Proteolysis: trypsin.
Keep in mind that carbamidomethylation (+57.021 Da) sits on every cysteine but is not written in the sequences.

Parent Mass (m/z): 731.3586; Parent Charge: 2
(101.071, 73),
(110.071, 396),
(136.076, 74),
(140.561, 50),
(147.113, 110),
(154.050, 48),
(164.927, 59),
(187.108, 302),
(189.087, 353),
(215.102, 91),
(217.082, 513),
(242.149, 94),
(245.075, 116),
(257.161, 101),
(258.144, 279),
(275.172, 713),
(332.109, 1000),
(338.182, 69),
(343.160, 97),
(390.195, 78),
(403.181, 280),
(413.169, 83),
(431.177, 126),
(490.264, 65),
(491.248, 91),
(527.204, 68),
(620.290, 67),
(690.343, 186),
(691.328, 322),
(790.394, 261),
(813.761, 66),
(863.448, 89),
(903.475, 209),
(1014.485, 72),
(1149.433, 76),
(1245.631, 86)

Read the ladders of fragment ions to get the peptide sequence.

Neutral precursor mass: 1460.703 Da, from m/z 731.3586 at charge 2+.

The y ions, taken from the C-terminus, build up from water plus a proton (19.018):
y1 147.113: +128.095 = K
y2 275.172: +128.059 = Q
y3 390.195: +115.023 = perhaps D
y4 491.248: +101.053 = T
y5 620.290: +129.042 = E
y6 691.328: +71.038 = A
y7 790.394: +99.066 = V
y8 903.475: +113.081 = L/I
y? 1245.631: +342.156 = an unassigned stretch
Step from the final y ion to the whole peptide (MH+): 216.08 = possibly D + T, or E + S (order not shown)

b-ion ladder, read starting at the N-terminus, from a single proton (1.007):
b2 217.082: +216.075 = possibly D + T, or E + S (order not shown)
b3 332.109: +115.027 = D
b4 431.177: +99.068 = V

From b 431.177, y 903.475 and the neutral mass: 128.07 = Q

Putting the steps together: [216.075]DVQLVAET[115.023]QK. This is not a full sequence. Any L could be I.

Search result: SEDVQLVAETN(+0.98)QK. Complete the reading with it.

The gap of 216.075 is SE, calculated 216.075.
The gap of 115.023 is N(+0.98), calculated 115.027.
The whole peptide comes to 1460.699 Da, against 1460.703 measured.

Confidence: 99%
Interpreted peaks: immonium Q (101.07), y1 (147.11), int(DV-CO) (187.11), a2 (189.09), int(DV) (215.10), b2 (217.08), int(QL) (242.15), int(ED) (245.08), y2-H2O (257.16), y2-NH3 (258.14), y2 (275.17), b3 (332.11), int(DVQ) (343.16), y3 (390.20), a4 (403.18), b4-H2O (413.17), b4 (431.18), y4 (491.25), y5 (620.29), y6 (691.33), y7 (790.39), y8 (903.48), y11 (1245.63)